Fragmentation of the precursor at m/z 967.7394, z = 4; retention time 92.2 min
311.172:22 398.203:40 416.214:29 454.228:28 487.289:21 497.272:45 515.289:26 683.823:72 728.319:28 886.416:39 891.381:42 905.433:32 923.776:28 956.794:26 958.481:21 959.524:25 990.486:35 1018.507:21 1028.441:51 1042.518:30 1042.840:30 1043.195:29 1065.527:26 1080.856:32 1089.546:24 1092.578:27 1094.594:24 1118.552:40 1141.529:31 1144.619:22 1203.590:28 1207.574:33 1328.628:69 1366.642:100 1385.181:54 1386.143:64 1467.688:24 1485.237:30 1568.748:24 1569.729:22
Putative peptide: LSQSVIDGVTVLGGQFHDYGLLTTPQLHYMVYC(cam)R
Match confidence: confident
Other contenders: n/a
Modifications: carbamidomethylation on C33
Precursor error: +4.2 ppm
Bonds covered: 17 of 33
Protein: Phosphoacetylglucosamine mutase (Pgm3, Q9CYR6)
Position in protein: 136-169
Species: Mus musculus
Precursor neutral mass: 3866.928 Da
Assignments: {"728.319": "y5", "891.381": "y6", "1028.441": "y7", "1141.529": "y8", "1366.642": "y10", "683.823": "y10++", "1467.688": "y11", "1568.748": "y12", "1065.527": "y17++", "1207.574": "y19++", "1328.628": "y22++", "1385.181": "y23++", "923.776": "y23+++", "956.794": "y24+++", "1485.237": "y25++", "990.486": "y25+++", "1042.518": "y27+++", "1080.856": "y28+++", "1118.552": "y29+++", "416.214": "b4", "515.289": "b5", "311.172": "b3-H2O", "398.203": "b4-H2O", "497.272": "b5-H2O", "487.289": "a5"}

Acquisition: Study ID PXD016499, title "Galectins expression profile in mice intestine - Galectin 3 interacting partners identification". Source organism: Mus musculus. Conditions of this sample: strain: C57BL/6; material: jejunum enterocytes. Cleaved with trypsin. Method used for fragmentation: HCD.